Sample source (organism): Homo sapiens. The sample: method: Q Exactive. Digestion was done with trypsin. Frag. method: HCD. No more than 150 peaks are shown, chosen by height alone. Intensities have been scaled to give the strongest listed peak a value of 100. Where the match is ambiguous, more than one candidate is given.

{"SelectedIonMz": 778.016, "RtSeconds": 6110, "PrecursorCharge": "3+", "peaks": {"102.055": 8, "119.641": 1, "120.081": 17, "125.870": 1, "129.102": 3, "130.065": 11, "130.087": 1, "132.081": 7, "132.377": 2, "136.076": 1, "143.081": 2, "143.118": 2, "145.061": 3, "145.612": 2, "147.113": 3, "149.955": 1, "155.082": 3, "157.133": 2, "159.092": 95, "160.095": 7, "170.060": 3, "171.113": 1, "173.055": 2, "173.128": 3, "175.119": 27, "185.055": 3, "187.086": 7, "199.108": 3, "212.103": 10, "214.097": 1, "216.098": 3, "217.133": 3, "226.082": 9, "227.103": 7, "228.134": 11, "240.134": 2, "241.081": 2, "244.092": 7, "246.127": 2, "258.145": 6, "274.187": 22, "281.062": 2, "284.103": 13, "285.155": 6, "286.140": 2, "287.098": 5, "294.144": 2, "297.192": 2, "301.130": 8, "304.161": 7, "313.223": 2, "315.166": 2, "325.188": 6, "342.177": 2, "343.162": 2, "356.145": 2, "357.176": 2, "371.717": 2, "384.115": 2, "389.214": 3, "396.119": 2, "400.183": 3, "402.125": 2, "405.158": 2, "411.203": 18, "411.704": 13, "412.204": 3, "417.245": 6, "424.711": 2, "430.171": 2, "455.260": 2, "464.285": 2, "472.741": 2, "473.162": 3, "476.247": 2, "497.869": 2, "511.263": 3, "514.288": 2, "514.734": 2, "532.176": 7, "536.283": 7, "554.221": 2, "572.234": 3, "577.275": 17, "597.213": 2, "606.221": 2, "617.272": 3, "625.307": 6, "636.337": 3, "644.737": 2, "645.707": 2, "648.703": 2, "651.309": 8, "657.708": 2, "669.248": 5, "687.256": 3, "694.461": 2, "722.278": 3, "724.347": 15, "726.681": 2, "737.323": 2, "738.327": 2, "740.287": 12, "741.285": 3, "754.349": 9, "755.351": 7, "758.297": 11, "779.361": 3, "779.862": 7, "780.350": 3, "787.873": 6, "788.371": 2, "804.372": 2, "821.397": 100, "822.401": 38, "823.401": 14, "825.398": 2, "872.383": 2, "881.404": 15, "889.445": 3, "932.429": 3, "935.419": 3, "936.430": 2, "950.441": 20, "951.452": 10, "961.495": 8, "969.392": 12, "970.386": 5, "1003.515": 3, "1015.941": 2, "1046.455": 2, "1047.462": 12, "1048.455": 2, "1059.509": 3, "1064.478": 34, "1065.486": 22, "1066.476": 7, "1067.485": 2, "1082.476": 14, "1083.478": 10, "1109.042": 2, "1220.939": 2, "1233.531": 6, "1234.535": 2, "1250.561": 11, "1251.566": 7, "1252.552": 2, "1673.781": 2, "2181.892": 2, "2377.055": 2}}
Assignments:
E immonium	102.06
F immonium	120.08
int(GL-CO)	143.12
a2	145.06
int(PG)	155.08
W immonium	159.09
W immonium 13C	160.10
int(GL)	171.11
b2	173.06
y1	175.12
int(EP-CO)	199.11
int(PGG)	212.10
int(NE-CO)	216.10
int(NE-H2O)	226.08
int(EP)	227.10
int(GLG)	228.13
int(NE)	244.09
a3	258.15
int(GLGG)	285.16
b3	286.14
int(GGGD)	287.10
int(WN)	301.13
y2	304.16
a4	315.17
int(PGGL)	325.19
b4	343.16
b5	400.18
int(PFC[Carbamidomethyl])	405.16
y6²⁺	411.20
y6²⁺ 13C	411.70
y6²⁺ 13C2	412.20
y3	417.25
int(WNE)	430.17
int(PGGLW)	511.26
b7-H2O	554.22
b7	572.23
y4	577.28
y9-NH3²⁺	617.27
int(PGGLWN)	625.31
b8-H2O	669.25
b8	687.26
y5	724.35
b9-H2O	740.29
b9-H2O 13C	741.29
b9	758.30
y13²⁺	787.87
y13²⁺ 13C	788.37
y6-NH3	804.37
y6	821.40
y6 13C	822.40
y6 13C2	823.40
y7-H2O	932.43
y7	950.44
y7 13C	951.45
b12	969.39
y8-NH3	1047.46
y8	1064.48
y8 13C	1065.49
b13	1082.48
b13 13C	1083.48
y9-NH3	1233.53
y9-NH3 13C	1234.54
y9	1250.56
y9 13C	1251.57
First choice: N[Deamidated]GLGGGDDAPGGLWNEPFC[Carbamidomethyl]LER 99%
Modified residues: deamidation on N1 and carbamidomethylation on C19; Formula: C100H146N28O35S; Bonds covered: 17 of 21; Protein's organism: Homo sapiens; Order not shown by the fragments: N1-G2, G6-D7, P10-G12